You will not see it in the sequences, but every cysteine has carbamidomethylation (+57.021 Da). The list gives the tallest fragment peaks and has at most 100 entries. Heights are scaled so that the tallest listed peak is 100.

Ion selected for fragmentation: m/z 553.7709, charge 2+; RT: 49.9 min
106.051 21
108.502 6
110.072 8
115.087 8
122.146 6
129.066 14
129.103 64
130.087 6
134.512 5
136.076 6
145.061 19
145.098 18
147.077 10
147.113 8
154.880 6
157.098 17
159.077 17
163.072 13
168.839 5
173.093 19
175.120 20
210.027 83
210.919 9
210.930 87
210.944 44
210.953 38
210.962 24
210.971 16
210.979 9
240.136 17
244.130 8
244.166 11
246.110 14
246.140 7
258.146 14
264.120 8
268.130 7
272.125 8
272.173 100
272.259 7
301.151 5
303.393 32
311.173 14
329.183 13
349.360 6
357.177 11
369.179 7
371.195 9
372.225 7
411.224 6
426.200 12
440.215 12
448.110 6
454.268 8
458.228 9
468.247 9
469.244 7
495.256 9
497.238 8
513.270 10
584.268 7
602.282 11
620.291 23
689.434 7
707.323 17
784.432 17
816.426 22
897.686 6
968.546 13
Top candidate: GVTAASPSTATGS
Probability correct: 0.99
Modifications: none | Formula: C44H75N13O20 | Mass error: +1.9 ppm | Cleavages seen: 8 of 12 | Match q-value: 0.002 | Precursor neutral mass: 1105.527 Da | Residues the ladder does not order: G1-V2, P7-A10
Peak annotations:
129.10 a2
620.29 y7
106.05 y1
145.06 y2-H2O
157.10 b2
240.14 b3-H2O
707.32 y8
258.15 b3
246.11 y3-H2O
311.17 b4-H2O
163.07 y2
329.18 b4
602.28 y7-H2O
357.18 internal PSTA
458.23 internal PSTAT
244.13 internal TAA
264.12 y3
272.13 internal SPS
469.24 b6-H2O

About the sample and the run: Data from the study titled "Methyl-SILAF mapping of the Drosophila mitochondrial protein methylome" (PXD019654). The sample was taken from Drosophila melanogaster. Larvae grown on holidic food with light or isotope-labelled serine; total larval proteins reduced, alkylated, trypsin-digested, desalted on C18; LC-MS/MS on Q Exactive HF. Protein cleavage by trypsin. Fragmentation used: HCD.